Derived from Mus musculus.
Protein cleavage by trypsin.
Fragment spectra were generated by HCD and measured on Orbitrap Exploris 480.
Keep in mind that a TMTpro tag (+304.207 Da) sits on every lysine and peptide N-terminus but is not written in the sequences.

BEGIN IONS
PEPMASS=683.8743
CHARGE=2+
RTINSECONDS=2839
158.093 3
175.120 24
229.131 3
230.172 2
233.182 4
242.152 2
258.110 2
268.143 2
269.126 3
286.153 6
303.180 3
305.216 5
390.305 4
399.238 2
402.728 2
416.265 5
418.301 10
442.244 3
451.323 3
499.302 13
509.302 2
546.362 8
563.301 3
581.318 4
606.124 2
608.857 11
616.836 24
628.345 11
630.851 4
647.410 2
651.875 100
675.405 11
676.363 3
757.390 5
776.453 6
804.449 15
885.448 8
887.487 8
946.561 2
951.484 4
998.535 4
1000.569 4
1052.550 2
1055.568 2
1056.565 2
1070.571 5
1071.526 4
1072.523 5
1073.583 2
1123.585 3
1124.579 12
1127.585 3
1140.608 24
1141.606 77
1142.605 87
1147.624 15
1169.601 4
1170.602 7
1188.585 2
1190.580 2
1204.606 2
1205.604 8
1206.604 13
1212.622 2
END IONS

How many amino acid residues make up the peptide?
Number of residues: 8.

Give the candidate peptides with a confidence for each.
LQEEM[+15.9949]LQR
Confidence: 99%

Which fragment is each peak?
651.875 = prec-CH4SO 2+, 175.120 = y1, 804.449 = b4, 499.302 = y4-CH4SO, 675.405 = b3, 628.345 = y5-CH4SO, 418.301 = b1, 887.487 = b5-CH4SO, 546.362 = b2, 885.448 = y7-CH4SO, 776.453 = a4, 286.153 = y2-NH3, 305.216 = whole tag, 757.390 = y6-CH4SO, 416.265 = y3, 390.305 = a1, 1000.569 = b6-CH4SO, 951.484 = b5, 303.180 = y2, 563.301 = y4, 158.093 = y1-NH3, 399.238 = y3-NH3, 647.410 = a3

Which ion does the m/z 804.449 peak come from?
For m/z 804.449, the assignment is b4: the first 4 residues (LQEE), charge 1+.

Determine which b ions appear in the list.
b1, b2, b3, b4 and b5.

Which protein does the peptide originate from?
Vimentin (Vim, P20152), residues 189 to 196.